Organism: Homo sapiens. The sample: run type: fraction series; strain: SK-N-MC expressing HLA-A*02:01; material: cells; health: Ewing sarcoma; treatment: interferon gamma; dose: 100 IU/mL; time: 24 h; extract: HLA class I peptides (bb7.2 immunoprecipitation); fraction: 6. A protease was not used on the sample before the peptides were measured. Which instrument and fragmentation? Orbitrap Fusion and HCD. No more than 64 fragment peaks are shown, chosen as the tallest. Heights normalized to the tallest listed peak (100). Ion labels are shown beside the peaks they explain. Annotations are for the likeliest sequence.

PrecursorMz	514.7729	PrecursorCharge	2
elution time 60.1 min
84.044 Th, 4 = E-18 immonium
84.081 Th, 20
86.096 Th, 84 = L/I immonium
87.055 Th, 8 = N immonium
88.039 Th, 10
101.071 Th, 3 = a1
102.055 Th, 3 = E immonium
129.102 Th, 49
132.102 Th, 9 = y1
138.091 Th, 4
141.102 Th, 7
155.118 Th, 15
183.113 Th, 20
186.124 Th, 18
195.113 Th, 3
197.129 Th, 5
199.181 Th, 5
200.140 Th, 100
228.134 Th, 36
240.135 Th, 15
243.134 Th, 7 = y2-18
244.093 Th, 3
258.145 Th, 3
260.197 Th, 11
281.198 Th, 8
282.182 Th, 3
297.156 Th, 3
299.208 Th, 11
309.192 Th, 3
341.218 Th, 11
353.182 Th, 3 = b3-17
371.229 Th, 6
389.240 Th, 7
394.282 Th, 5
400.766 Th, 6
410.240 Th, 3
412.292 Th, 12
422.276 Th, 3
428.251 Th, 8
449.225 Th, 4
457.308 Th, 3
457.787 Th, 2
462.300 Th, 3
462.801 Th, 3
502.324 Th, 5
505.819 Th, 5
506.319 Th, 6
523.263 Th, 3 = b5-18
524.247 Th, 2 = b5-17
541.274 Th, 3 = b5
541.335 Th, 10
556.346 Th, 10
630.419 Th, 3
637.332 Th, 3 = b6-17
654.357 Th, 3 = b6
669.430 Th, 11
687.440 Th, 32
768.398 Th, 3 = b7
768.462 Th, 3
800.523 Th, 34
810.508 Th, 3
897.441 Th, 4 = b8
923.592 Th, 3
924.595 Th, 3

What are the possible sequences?
QLQGNINEL
Match probability: 95%
Alternative assignments: n/a
Another precursor seems to contribute: NLIGKIEKL, 2+, precursor 514.33. Ions: 228.134 [b2], 260.197 [y2], 341.218 [b3], 389.240 [y3], 502.324 [y4], 630.419 [y5], 687.440 [y6], 768.462 [b7], 800.523 [y7]